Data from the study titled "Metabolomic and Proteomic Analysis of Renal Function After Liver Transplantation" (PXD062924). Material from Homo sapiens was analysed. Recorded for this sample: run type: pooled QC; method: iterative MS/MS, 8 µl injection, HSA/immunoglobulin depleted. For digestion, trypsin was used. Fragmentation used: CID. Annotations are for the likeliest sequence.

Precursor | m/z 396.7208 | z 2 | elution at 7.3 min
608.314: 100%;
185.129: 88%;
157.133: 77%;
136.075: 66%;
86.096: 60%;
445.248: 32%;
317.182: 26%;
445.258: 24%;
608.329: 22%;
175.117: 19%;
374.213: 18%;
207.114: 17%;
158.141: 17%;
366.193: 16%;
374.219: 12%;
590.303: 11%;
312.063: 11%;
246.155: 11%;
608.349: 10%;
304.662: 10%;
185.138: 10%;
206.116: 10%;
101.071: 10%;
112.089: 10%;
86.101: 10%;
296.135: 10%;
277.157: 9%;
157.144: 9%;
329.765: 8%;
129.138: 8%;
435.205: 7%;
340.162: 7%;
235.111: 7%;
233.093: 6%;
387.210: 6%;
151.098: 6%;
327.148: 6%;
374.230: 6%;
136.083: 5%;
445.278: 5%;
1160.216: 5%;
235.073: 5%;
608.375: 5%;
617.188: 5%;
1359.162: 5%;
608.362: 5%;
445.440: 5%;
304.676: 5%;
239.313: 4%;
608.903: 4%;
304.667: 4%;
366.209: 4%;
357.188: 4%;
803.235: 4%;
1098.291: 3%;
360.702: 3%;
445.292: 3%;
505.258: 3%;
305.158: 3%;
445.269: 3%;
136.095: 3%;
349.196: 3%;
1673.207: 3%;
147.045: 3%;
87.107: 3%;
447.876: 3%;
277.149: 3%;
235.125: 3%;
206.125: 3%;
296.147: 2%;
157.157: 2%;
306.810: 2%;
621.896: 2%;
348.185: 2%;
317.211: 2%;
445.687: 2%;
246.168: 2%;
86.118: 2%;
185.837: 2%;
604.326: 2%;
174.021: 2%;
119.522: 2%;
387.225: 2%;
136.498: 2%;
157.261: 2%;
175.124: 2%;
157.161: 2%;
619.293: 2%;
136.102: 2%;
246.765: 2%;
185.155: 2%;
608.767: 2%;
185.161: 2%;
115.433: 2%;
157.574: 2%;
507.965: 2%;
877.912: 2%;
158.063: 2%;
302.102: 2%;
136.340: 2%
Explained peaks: 175.117 is y1; 246.155 is y2; 374.213 is y3; 445.248 is y4; 608.314 is y5; 304.662 is y5++; 185.129 is b2; 348.185 is b3; 357.188 is y3-NH3; 296.147 is y5-NH3++; 157.133 is a2; 86.096 is Imm-L/I; 101.071 is Imm-Q; 136.075 is Imm-Y
Best hit: ALYAQAR
Confidence: 95%
Modifications: none | Elemental formula: C35H57N11O10 | Calculated mass: 791.4290 Da | Precursor error: -2.4 ppm | Share of listed intensity explained: 51% | Protein match: Inter-alpha-trypsin inhibitor heavy chain H2 (ITIH2, P19823) | Position in protein: 140-146 | Precursor neutral mass: 791.427 Da